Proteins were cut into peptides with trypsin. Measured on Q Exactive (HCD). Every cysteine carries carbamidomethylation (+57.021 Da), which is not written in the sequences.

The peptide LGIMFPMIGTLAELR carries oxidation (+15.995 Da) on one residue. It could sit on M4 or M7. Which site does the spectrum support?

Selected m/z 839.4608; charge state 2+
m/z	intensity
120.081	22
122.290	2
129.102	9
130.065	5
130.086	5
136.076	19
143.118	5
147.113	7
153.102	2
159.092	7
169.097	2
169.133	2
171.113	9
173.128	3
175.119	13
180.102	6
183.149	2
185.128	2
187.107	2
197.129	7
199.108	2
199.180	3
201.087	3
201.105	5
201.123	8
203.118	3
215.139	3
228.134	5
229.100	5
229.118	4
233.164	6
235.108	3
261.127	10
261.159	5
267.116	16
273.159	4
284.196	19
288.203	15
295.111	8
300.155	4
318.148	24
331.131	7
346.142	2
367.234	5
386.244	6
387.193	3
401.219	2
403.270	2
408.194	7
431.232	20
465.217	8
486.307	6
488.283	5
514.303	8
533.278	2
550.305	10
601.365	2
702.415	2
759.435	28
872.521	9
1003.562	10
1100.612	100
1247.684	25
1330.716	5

The ions b4 at 431.232, y10 at 1100.612 and y11 at 1247.684 fit M4 and not M7. Modification site M4, peptide LGIM[Oxidation]FPMIGTLAELR.

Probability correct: 0.99
What each peak is: 120.081 (immonium F); 143.118 (a2); 153.102 (b2-H2O); 171.113 (b2); 175.119 (y1); 185.128 (LA internal); 197.129 (TL-H2O internal); 201.087 (AE internal); 201.105 (PM-CO internal); 215.139 (TL internal); 229.100 (PM internal); 261.127 (IM[Oxidation] internal); 267.116 (M[Oxidation]F-CO internal); 284.196 (b3); 288.203 (y2); 295.111 (M[Oxidation]F internal); 318.148 (GIM[Oxidation] internal); 367.234 (b4-CH4SO); 408.194 (IM[Oxidation]F internal); 431.232 (b4); 465.217 (GIM[Oxidation]F internal); 488.283 (y4); 514.303 (b5-CH4SO); 601.365 (y5); 702.415 (y6); 759.435 (y7); 872.521 (y8); 1003.562 (y9); 1100.612 (y10); 1247.684 (y11); 1330.716 (y12-CH4SO)